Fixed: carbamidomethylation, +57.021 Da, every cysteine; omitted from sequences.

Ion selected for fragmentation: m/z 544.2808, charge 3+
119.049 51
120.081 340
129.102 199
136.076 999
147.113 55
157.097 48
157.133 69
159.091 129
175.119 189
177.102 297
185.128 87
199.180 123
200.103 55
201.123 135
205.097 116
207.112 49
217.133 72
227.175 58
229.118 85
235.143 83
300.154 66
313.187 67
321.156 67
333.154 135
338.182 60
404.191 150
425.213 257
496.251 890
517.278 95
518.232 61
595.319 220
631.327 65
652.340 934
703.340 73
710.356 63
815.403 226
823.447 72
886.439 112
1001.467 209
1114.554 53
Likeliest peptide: GFQALIDAYGVASYR
Reliability: 99%
Modifications: none; Molecular formula: C75H111N19O22; Monoisotopic mass: 1629.8151 Da; Mass error: +3.3 ppm; Bond coverage: 13 of 14; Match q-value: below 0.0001; Protein's organism: Nasonia vitripennis; Neutral mass: 1629.821 Da; Stretches of unproven order: G1-F2
Fragment annotation:
- imm(F), 120.081
- internal-GV-CO, 129.102
- imm(Y), 136.076
- internal-GV, 157.097
- internal-AL-CO, 157.133
- y1, 175.119
- a2, 177.102
- internal-AL, 185.128
- internal-LI-CO, 199.180
- internal-QA, 200.103
- internal-ID-CO, 201.123
- b2, 205.097
- internal-LI, 227.175
- internal-ID, 229.118
- internal-IDA, 300.154
- internal-QAL, 313.187
- y2-NH3, 321.156
- b3, 333.154
- y2, 338.182
- b4, 404.191
- y3, 425.213
- y4, 496.251
- b5, 517.278
- y5, 595.319
- y6, 652.340
- y7, 815.403
- y8, 886.439
- y9, 1001.467
- y10, 1114.554

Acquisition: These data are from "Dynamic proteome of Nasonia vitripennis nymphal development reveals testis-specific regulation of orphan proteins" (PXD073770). Taxonomy: Nasonia vitripennis. Peptides were generated by digestion with trypsin. Source instrument: Q Exactive HF.